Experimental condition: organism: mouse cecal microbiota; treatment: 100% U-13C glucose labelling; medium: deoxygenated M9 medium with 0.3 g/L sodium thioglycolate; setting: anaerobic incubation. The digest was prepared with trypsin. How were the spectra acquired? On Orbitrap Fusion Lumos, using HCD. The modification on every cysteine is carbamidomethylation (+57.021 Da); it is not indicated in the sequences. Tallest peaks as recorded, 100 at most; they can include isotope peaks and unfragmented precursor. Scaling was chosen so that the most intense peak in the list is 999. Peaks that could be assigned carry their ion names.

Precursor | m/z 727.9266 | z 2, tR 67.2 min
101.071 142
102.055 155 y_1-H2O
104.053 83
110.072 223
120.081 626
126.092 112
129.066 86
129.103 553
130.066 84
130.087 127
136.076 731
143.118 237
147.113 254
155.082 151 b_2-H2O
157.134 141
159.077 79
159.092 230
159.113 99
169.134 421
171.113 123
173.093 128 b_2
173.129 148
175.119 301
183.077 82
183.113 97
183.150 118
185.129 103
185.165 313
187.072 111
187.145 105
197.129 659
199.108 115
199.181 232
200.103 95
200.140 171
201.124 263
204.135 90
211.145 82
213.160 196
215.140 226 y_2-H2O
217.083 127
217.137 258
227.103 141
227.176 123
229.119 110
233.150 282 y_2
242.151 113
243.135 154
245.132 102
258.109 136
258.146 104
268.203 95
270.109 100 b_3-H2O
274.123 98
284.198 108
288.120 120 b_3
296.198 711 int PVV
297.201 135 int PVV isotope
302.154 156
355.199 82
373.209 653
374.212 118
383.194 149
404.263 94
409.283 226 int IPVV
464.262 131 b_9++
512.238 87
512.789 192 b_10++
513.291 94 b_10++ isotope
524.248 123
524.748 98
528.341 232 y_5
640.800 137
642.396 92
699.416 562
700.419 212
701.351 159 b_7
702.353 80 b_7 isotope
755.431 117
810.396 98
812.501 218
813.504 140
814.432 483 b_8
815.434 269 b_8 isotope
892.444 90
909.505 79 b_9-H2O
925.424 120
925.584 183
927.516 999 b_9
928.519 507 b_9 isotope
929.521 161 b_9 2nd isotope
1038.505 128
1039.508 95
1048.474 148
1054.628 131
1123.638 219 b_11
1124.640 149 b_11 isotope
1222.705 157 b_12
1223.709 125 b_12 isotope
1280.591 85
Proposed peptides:
* TADKGDLIIPVVIT (confidence 0.99)
PTMs: none
Formula: C66H115N15O21
Precursor mass error: -0.4 ppm
Intensity explained: 32%
Bonds covered: 8 of 13
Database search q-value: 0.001
Precursor neutral mass: 1453.839 Da
Peptide ends: one end was not made by the enzyme